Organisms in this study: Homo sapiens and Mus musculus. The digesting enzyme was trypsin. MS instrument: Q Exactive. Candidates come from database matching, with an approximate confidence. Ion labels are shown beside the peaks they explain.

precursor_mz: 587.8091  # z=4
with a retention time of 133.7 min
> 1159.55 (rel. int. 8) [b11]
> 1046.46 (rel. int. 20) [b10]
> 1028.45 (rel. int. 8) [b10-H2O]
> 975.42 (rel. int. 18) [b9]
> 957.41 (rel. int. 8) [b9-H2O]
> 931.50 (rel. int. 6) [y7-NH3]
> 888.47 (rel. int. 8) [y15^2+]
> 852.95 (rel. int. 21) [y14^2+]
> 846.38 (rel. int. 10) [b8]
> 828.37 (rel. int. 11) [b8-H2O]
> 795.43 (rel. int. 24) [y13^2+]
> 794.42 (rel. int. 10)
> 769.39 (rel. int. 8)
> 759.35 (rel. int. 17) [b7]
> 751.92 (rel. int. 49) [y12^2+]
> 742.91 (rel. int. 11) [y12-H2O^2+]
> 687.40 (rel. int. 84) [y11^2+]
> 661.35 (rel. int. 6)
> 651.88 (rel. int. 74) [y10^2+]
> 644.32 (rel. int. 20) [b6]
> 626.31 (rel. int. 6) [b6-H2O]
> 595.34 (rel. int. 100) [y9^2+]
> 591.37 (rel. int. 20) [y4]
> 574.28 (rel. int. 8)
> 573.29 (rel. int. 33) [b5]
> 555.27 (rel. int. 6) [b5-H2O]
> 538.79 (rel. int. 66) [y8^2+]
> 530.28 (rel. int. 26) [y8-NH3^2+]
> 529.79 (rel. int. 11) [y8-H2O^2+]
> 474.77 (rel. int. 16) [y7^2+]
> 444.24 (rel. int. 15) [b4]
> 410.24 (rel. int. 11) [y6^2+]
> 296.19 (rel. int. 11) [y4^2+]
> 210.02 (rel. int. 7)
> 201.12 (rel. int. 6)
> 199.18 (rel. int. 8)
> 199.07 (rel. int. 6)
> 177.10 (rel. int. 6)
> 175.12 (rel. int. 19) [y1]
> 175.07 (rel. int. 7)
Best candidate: KSDLEAN(deam)SEALIQEIDFLRR 0.99
Modified residues: deamidation on N7
Theoretical neutral mass: 2347.2020 Da
Error: +2.3 ppm
Cleavages seen: 13 of 19
Residues whose order the peaks leave open: K1-L4, I15-D16, F17-R19